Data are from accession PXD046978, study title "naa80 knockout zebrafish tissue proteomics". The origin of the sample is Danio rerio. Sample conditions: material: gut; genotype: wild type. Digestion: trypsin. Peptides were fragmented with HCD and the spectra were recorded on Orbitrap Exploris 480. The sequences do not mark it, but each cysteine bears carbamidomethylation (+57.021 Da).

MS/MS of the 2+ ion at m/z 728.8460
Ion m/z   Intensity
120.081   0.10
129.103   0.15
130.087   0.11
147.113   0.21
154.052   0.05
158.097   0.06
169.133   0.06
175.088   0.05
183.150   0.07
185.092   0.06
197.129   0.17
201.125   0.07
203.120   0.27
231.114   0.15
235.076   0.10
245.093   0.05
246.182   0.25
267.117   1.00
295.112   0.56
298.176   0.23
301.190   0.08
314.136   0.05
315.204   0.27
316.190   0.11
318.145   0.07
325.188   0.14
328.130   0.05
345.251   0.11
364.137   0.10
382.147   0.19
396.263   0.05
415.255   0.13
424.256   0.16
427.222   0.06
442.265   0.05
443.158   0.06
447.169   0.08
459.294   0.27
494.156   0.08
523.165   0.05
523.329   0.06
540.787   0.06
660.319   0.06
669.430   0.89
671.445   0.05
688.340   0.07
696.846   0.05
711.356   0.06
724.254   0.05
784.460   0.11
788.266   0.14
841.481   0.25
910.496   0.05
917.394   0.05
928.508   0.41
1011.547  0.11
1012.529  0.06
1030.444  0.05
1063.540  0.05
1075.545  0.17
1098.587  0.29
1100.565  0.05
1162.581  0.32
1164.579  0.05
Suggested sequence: M[Oxidation]FSM[Oxidation]SGDPINVVK
Conf.: high, 99%
Calculated mass: 1455.6738 Da
Precursor error: +2.5 ppm
Cleavages seen: 10 of 12
Protein: Microsomal triglyceride transfer protein large subunit (mttp, A0A0R4IVV0)
Position in protein: 715-727
Taxon: Danio rerio
Neutral mass: 1455.677 Da
Stretches of unproven order: M1-F2, P8-I9
Identified fragments: {"a2": 267.117, "y6": 669.430, "b2": 295.112, "y9": 928.508, "y11": 1162.581, "y11-CH4SO": 1098.587, "y4": 459.294, "y8": 841.481, "y2": 246.182, "y1": 147.113, "b3": 382.147, "y10": 1075.545, "internal PINV": 424.256, "b2-CH4SO": 231.114, "y1-H2O": 129.103, "b7": 788.266, "internal PIN": 325.188, "y1-NH3": 130.087, "y10-CH4SO": 1011.547, "y3": 345.251, "y7": 784.460, "internal SM[Oxidation]": 235.076, "b3-H2O": 364.137, "imm. F": 120.081, "b3-CH4SO": 318.145, "internal PINVV": 523.329, "y9-H2O": 910.496, "y4-NH3": 442.265, "p-CH4SO^2": 696.846}